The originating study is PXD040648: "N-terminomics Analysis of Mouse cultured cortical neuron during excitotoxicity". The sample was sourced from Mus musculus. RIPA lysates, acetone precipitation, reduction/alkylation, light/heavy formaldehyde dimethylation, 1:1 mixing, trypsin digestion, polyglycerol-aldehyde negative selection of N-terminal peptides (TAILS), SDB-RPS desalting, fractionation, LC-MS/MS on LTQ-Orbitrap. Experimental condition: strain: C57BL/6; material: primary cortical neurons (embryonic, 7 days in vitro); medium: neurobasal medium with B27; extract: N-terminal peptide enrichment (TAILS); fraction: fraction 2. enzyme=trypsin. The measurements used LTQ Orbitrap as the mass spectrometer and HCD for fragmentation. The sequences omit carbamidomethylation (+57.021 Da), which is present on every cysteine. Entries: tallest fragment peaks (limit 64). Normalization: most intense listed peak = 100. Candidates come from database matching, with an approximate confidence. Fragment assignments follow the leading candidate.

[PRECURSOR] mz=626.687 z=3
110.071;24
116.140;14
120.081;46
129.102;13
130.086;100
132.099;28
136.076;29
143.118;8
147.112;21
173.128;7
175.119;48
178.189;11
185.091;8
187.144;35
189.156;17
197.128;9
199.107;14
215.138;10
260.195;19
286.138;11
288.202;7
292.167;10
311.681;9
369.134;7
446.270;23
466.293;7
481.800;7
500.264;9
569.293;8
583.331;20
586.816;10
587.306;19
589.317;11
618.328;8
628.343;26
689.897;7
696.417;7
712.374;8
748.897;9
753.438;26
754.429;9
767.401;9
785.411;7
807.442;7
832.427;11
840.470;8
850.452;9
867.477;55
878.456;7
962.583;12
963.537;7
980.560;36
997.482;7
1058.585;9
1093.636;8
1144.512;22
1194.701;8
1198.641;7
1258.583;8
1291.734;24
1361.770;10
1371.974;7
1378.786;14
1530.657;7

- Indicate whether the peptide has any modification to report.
  Modified: yes (dimethylation on the N-terminus).

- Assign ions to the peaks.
    175.119 y1 +R
  446.270 y4 +SIA
  583.331 y5 +H
  292.167 y5(2+)
  696.417 y6 +L
  753.438 y7 +G
  867.477 y8 +N
  980.560 y9 +I
  1093.636 y10 +I
  1194.701 y11 +T
  1291.734 y12 +P
  1378.786 y13 +S
  689.897 y13(2+)
  286.138 b2 +[+28.0313]-EQ
  500.264 b4 +TL
  587.306 b5 +S
  785.411 b7 +PT
  850.452 y8-NH3
  963.537 y9-NH3
  1361.770 y13-NH3
  569.293 b5-H2O
  767.401 b7-H2O
  130.086 a1
  185.091 int SP
  187.144 int TL-CO
  197.128 int TL-H2O
  199.107 int PT
  215.138 int TL
  110.071 imm(H)

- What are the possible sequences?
  [+28.0313]-EQTLSPTIINGLHSIAR
Assignment confidence: 90%

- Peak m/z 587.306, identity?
  The annotation at m/z 587.306 is b5, which stands for the first 5 residues (EQTLS), charge 1+.

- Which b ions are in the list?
  b2, b4, b5 and b7.

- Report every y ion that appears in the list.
  y1, y4, y5, y6, y7, y8, y9, y10, y11, y12 and y13.

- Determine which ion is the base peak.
  Identity of m/z 130.086: a1 - the first residue (E), charge 1+, minus CO.